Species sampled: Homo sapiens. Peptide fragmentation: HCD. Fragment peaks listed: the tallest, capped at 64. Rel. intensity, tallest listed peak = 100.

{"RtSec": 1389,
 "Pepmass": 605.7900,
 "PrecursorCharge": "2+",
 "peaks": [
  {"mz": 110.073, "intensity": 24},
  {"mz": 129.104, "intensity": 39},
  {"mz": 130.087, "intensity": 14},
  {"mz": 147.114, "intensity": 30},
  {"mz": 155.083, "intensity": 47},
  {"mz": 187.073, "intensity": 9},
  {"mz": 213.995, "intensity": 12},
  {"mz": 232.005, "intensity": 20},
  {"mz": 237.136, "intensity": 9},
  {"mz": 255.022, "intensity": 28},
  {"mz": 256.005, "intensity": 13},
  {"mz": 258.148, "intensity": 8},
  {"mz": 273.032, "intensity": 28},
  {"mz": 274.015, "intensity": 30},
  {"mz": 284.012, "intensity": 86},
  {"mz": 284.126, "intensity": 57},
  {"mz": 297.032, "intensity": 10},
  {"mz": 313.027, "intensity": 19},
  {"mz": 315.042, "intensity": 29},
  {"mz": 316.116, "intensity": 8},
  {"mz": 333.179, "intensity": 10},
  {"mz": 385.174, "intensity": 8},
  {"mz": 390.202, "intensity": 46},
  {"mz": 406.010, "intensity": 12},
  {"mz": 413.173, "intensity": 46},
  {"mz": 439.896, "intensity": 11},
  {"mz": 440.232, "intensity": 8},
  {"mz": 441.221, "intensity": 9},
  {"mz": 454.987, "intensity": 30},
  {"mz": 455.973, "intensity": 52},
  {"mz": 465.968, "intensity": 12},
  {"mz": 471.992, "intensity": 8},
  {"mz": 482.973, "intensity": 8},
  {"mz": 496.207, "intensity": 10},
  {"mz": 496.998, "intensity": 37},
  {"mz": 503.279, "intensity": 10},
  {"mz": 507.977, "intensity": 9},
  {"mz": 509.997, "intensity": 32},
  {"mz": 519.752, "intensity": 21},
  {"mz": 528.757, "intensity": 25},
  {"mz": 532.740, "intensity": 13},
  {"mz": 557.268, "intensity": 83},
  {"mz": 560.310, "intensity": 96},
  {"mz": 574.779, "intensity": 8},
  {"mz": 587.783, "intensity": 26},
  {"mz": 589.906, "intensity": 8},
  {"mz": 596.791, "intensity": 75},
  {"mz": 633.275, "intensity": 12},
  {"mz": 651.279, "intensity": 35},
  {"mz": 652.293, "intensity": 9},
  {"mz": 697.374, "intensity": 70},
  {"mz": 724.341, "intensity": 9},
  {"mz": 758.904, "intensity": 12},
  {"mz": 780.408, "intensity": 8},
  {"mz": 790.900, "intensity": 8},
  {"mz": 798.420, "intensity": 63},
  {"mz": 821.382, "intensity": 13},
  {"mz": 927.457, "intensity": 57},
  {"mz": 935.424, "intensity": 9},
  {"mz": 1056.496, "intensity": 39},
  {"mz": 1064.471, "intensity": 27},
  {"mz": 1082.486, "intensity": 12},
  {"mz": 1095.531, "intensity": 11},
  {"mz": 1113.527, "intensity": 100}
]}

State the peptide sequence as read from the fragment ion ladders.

The 2+ precursor ion, m/z 605.7900, has neutral mass 1209.565 Da.

y series read C-terminus first; origin at water plus a proton (19.018):
y1 147.114: +128.096 = K
y? 333.179: +186.065 = possibly W, or A + D, or E + G (order not shown)
y? 390.202: +57.023 = G
y? 503.279: +113.077 = L/I
y? 560.310: +57.031 = G
y? 697.374: +137.064 = H
y? 798.420: +101.046 = T
y? 927.457: +129.037 = E
y? 1056.496: +129.039 = E
y? 1113.527: +57.031 = G
Remainder from the last y ion to MH+: 97.05 = P

The b ions, taken from the N-terminus, build up from a proton (1.007):
b2 155.083: +154.076 = possibly G + P (order not shown)
b3 284.126: +129.043 = E
b4 413.173: +129.047 = E
b6 651.279: +238.106 = possibly H + T (order not shown)
b8 821.382: +170.103 = possibly A + V, or G + L/I (order not shown)
b? 935.424: +114.042 = maybe N, or G + G
b? 1064.471: +129.047 = E
Between the last b ion and the whole peptide (MH+ - H2O): 128.09 = K

Given the precursor mass, the b ion at 935.424 and the y ion at 333.179 break bonds that are 57.02 apart: G

PGEETHGLGGEK is the matched peptide, and its calculated mass is 1209.563 Da. Caveat: nothing in these steps tells L from I.

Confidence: 99%
Peak labels: 110.073 [immonium H]; 129.104 [y1-H2O]; 130.087 [y1-NH3]; 147.114 [y1]; 155.083 [b2]; 187.073 [internal-GE]; 258.148 [y2-H2O]; 284.126 [b3]; 316.116 [internal-GEE]; 333.179 [y3]; 385.174 [a4]; 390.202 [y4]; 413.173 [b4]; 496.207 [b5-H2O]; 503.279 [y5]; 519.752 [y10-H2O²⁺]; 528.757 [y10²⁺]; 532.740 [b11²⁺]; 557.268 [y11²⁺]; 560.310 [y6]; 596.791 [p-H2O²⁺]; 633.275 [b6-H2O]; 651.279 [b6]; 697.374 [y7]; 780.408 [y8-H2O]; 798.420 [y8]; 821.382 [b8]; 927.457 [y9]; 935.424 [b10]; 1056.496 [y10]; 1064.471 [b11]; 1095.531 [y11-H2O]; 1113.527 [y11]